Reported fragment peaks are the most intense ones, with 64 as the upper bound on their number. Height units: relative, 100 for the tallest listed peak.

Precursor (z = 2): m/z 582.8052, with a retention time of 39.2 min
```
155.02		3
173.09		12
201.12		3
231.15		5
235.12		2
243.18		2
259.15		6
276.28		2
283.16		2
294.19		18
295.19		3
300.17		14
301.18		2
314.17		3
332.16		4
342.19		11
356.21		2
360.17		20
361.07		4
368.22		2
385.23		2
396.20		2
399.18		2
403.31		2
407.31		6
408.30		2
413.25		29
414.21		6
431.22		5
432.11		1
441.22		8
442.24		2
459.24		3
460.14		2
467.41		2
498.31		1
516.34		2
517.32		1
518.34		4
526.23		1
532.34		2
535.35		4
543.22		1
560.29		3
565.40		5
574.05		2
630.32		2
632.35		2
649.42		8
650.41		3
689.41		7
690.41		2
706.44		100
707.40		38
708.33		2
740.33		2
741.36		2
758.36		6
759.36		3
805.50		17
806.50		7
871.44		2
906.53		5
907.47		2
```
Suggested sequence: (-17.03)-QFTVGNQIFK
Conf.: near certain
Mods: cyclisation to pyroglutamate on the N-terminus; Intensity explained: 71%; Backbone bonds with an ion: 7 of 9; Measured neutral mass: 1163.596 Da
Explained peaks:
  706.44 y6
  707.40 y6 isotope
  360.17 b3
  294.19 y2
  805.50 y7
  342.19 b3-H2O
  441.22 b4-H2O
  649.42 y5
  806.50 y7 isotope
  689.41 y6-NH3
  758.36 b7
  407.31 y3
  259.15 b2
  431.22 a4
  231.15 a2
  906.53 y8
  332.16 a3
  361.07 b3 isotope
  535.35 y4
  459.24 b4
  650.41 y5 isotope
  759.36 b7 isotope
  403.31 y7++
  740.33 b7-H2O
  871.44 b8
  690.41 y6-NH3 isotope
  630.32 b6
  907.47 y8 isotope
  408.30 y3 isotope

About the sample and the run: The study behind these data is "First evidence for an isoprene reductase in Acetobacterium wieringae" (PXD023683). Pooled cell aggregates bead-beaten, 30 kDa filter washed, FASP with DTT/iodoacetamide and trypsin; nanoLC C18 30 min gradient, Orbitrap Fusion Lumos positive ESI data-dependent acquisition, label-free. The protein sample was treated with trypsin for digestion. The mass spectrometer used was Orbitrap Fusion Lumos, with HCD as the fragmentation method. MS2 resolution: low (0.5 m/z tolerance).